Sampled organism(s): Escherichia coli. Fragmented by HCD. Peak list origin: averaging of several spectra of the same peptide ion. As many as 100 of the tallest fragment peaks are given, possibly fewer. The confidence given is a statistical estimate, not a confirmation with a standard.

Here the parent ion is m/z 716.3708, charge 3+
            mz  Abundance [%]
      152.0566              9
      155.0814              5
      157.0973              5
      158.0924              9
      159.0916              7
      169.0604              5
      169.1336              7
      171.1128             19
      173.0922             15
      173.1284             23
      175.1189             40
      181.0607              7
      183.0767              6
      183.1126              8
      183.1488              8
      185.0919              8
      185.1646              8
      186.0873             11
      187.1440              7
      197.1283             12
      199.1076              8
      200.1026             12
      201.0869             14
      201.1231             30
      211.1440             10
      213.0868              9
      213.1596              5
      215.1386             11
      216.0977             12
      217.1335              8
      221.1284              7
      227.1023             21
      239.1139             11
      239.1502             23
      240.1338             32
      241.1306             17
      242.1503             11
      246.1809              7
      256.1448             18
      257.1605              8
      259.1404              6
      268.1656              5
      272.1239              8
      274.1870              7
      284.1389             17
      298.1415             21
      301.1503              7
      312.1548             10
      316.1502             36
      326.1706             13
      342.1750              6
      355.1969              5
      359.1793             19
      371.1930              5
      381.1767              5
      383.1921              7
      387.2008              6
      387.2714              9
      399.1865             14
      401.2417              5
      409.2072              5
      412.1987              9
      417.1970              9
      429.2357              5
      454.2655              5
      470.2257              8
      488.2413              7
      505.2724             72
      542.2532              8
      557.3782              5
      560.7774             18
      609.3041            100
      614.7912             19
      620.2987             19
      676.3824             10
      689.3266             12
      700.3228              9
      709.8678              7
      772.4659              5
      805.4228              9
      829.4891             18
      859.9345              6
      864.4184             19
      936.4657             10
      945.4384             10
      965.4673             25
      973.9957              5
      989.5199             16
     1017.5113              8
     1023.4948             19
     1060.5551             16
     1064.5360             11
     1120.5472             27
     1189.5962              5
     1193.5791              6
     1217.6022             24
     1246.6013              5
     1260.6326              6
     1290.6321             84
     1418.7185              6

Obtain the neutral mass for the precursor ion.
The m/z less the proton mass (1.00728), all multiplied by 3, is 2146.091 Da.

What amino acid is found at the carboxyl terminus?
Arginine, symbol R.

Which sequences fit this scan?
ISDLTAQKPEVTFPDTQTR
Confidence in the match: high, 99%

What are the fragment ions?
175.12: y1
505.27: y4
620.30: y5
359.18: y6(2+)
864.42: y7
965.47: y8
1064.54: y9
1193.58: y10
1290.63: y11
1418.72: y12
709.87: y12(2+)
859.93: y15(2+)
974.00: y17(2+)
1017.51: y18(2+)
201.12: b2
316.15: b3
429.24: b4
936.47: b17(2+)
158.09: y1-17
259.14: y2-17
387.20: y3-17
488.24: y4-17
700.32: y6-17
183.11: b2-18
298.14: b3-18
173.13: a2
401.24: a4
301.15: internal-TAQ
326.17: internal-PEV
355.20: internal-KPE
417.20: internal-SDLT
454.27: internal-KPEV

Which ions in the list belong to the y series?
y1, y4, y5, y6, y7, y8, y9, y10, y11, y12, y15, y17 and y18.